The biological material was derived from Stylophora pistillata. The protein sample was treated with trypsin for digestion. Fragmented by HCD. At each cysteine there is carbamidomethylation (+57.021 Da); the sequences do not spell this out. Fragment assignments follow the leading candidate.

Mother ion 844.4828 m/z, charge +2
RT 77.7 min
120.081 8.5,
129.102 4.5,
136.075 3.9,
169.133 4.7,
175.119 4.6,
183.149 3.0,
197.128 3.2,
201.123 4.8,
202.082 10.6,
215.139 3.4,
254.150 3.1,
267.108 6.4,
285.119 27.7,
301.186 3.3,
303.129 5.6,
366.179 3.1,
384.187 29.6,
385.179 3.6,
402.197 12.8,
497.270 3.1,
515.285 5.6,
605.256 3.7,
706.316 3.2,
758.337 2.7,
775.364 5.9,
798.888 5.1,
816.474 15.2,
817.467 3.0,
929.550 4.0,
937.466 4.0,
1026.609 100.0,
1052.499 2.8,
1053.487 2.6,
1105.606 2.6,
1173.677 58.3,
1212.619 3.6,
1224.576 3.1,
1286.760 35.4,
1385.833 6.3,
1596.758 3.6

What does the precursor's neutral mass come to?
1686.951 Da, calculated as (m/z − 1.00728) × 2.

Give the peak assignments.
  1026.609 y9
  1173.677 y10
  1286.760 y11
  384.187 b4-H2O
  285.119 b3-H2O
  816.474 y7
  402.197 b4
  202.082 b2
  120.081 immonium F
  1385.833 y12
  515.285 b5
  303.129 b3
  201.123 int. TV
  169.133 int. PV-CO
  175.119 y1
  929.550 y8
  197.128 int. PV
  497.270 b5-H2O

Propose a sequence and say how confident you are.
NSTVIFPLPVNFLAR (confidence 0.99)